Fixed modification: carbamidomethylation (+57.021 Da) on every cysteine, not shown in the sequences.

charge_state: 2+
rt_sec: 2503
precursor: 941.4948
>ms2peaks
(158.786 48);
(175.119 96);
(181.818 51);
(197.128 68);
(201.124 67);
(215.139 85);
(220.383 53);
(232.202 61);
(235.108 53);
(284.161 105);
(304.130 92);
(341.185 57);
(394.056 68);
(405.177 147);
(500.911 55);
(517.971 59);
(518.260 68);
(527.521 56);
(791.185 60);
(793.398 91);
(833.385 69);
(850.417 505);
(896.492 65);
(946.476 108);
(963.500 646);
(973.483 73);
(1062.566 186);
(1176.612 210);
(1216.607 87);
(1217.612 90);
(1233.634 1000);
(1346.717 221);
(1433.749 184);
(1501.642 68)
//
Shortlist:
- ITSFSIGNVLGNYNQVR | 99%
Chemical formula: C83H132N24O26 | Theoretical neutral mass: 1880.9745 Da | Bonds covered: 10 of 16 | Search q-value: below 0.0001 | Protein match: YD repeat protein (Fjoh_0606, A5FMC0) | Measured neutral mass: 1880.975 Da | Order taken from the database: I1-T2, S3-F4, N12-V16
Fragment matches:
ion	m/z
y11	1233.63
y8	963.50
y7	850.42
y12	1346.72
y10	1176.61
y9	1062.57
y13	1433.75
y8-NH3	946.48
b3-H2O	284.16
y1	175.12
y6	793.40
y11-NH3 isotope	1217.61
y11-NH3	1216.61
b2	215.14
y7-NH3	833.39
b2-H2O	197.13
b5-H2O	518.26
int(SI)	201.12
int(SF)	235.11

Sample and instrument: The specimen is from Flavobacterium johnsoniae UW101. Experimental condition: strain: UW101; extract: SDS-PAGE gel bands, trypsin digest. The protease here was trypsin. The instrument used was Orbitrap Fusion Lumos.